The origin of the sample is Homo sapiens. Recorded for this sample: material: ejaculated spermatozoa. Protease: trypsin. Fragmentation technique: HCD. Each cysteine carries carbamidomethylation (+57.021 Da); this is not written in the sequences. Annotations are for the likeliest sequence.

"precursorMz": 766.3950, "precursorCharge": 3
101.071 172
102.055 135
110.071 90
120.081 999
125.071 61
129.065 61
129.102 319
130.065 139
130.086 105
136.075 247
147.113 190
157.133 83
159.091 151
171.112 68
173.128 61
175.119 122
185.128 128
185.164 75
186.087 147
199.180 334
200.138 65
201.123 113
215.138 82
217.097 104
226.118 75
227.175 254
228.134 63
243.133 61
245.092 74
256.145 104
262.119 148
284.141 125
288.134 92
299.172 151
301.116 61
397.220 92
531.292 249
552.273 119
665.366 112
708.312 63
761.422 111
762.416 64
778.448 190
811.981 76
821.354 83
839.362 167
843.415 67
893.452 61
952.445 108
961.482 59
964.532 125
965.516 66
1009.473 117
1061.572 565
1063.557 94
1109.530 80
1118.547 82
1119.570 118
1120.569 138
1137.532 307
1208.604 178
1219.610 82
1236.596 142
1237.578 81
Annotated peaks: 101.071 (immonium Q), 102.055 (a1), 120.081 (immonium F), 129.102 (y1-H2O), 130.086 (y1-NH3), 136.075 (immonium Y), 147.113 (y1), 157.133 (internal AL-CO), 159.091 (immonium W), 171.112 (internal LG), 185.128 (internal AL), 186.087 (internal GQ), 199.180 (internal LL-CO), 200.138 (internal QV-CO), 227.175 (internal LL), 228.134 (internal QV), 256.145 (internal PW-CO), 284.141 (internal PW), 299.172 (internal LGQ), 397.220 (internal PWL), 531.292 (y8²⁺), 552.273 (y4), 665.366 (y5), 761.422 (y6-NH3), 778.448 (y6), 821.354 (b7-H2O), 839.362 (b7), 952.445 (b8), 964.532 (y7), 1009.473 (b9), 1061.572 (y8), 1109.530 (a10), 1137.532 (b10), 1208.604 (a11), 1236.596 (b11)
Match: EDFRGYALGQVPWLLNQYK, 0.99
PTMs: none
Molecular formula: C108H157N27O29
Mass error: -0.4 ppm
Cleavages seen: 10 of 18
Neutral mass: 2296.163 Da
Order taken from the database: E1-A7, N16-Y18